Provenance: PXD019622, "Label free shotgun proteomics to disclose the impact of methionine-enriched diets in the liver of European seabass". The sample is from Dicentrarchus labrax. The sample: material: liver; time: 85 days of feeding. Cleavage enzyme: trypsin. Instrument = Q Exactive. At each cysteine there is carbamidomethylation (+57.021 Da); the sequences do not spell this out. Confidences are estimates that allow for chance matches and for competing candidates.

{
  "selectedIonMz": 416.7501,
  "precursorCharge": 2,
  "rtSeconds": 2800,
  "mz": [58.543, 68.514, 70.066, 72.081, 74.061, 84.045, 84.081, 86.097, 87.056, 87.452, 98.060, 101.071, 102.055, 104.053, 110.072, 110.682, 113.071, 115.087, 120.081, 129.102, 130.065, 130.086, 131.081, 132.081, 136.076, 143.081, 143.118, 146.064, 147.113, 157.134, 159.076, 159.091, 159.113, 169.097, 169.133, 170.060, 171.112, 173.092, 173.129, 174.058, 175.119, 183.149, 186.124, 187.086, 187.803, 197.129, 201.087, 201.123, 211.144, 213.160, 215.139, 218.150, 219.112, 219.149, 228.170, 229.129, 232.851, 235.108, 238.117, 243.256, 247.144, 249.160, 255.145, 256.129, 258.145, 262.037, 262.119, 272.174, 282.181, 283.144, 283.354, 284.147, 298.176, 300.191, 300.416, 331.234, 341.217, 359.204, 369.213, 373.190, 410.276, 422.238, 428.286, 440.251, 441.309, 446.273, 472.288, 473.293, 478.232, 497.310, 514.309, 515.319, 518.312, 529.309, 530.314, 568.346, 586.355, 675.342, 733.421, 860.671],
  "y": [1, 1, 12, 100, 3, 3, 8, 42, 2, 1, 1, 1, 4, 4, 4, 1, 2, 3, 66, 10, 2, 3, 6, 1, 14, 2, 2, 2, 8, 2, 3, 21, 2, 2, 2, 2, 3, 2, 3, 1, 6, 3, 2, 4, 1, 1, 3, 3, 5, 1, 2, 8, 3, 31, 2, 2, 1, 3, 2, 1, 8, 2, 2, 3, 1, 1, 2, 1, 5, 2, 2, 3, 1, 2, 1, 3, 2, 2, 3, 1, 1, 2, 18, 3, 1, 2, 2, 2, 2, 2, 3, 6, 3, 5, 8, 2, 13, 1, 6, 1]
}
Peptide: VFASPLAK (prob. 0.99)
Mods: none
Molecular formula: C40H65N9O10
Calculated mass: 831.4854 Da
Bond coverage: 7 of 7
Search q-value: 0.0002
Protein: Acetyltransferase component of pyruvate dehydrogenase complex (dlat, A0A8P4KE63)
Protein positions: 340-347
Taxon: Dicentrarchus labrax
Observed mass: 831.486 Da
Identified fragments:
ion	m/z
y1	147.113
y2	218.150
y3	331.234
y4	428.286
y5	515.319
y6	586.355
y7	733.421
b2	247.144
y1-H2O	129.102
y1-NH3	130.086
y2-NH3	201.123
y4-H2O	410.276
y5-H2O	497.310
y5-H2O(2+)	249.160
y6-H2O	568.346
a2	219.149
internal AS-CO	131.081
internal AS	159.076
internal PL-CO	183.149
internal PL	211.144
internal FA	219.112
internal ASP-H2O	238.117
internal ASP	256.129
internal PLA	282.181
internal SPL	298.176
internal ASPL	369.213
immonium P	70.066
immonium V	72.081
immonium K-NH3	84.081
immonium L/I	86.097
immonium F	120.081